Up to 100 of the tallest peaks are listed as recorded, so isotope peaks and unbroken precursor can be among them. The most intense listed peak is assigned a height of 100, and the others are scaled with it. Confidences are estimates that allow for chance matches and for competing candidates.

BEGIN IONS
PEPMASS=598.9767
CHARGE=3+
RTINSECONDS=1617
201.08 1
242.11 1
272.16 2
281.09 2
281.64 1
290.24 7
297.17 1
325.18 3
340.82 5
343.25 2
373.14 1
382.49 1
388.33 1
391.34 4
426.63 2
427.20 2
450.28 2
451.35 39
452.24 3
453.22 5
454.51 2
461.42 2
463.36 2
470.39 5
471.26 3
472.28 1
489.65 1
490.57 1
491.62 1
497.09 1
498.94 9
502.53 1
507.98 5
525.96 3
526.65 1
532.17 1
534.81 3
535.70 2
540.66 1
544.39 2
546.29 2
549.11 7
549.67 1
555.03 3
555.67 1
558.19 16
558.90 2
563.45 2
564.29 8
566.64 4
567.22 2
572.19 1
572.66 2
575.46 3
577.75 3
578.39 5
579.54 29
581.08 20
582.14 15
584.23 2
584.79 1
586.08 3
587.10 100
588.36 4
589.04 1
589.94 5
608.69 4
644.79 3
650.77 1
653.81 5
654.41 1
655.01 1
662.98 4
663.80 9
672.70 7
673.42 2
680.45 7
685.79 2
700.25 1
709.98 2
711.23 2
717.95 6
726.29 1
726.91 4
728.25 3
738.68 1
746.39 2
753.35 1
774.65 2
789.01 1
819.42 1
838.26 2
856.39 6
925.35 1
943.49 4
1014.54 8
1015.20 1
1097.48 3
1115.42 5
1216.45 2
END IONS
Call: EAAAQQQESATTQK[TMTpro], 0.99
Mods: a TMTpro tag on K14 | Elemental formula: C67[13C]7H124N20[15N]2O29 | Theoretical neutral mass: 1793.9080 Da | Error: +0.1 ppm | Intensity explained: 42% | Cleavages seen: 9 of 13 | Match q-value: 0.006 | Protein match: Rhodopsin (Rho, P15409) | Taxon: Mus musculus | Neutral mass: 1793.908 Da | Order not shown by the fragments: E1-A4
Explained peaks: 290.24 is y2++ | 325.18 is b4-H2O | 340.82 is y3++ | 391.34 is y4++ | 451.35 is y1 | 452.24 is y1 iso1 | 453.22 is b5-H2O | 470.39 is y6++ | 498.94 is b10-H2O++ | 507.98 is b10++ | 534.81 is y7++ | 558.19 is b11++ | 579.54 is y2 | 581.08 is b6-H2O | 662.98 is y9++ | 663.80 is b13-H2O++ | 680.45 is y3 | 726.91 is y10++ | 856.39 is b8 | 943.49 is b9 | 1014.54 is b10 | 1097.48 is b11-H2O | 1115.42 is b11

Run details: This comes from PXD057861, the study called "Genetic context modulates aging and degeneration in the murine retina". This sample is of Mus musculus origin. Sample conditions: material: retina; mixed conditions: nine mouse strains at 4, 12 and 18 months, both sexes, plus pooled carrier channel. The proteins had been digested by trypsin. Measured on Orbitrap Eclipse (CID). Fragments were measured at unit resolution, so match them within 0.5 m/z.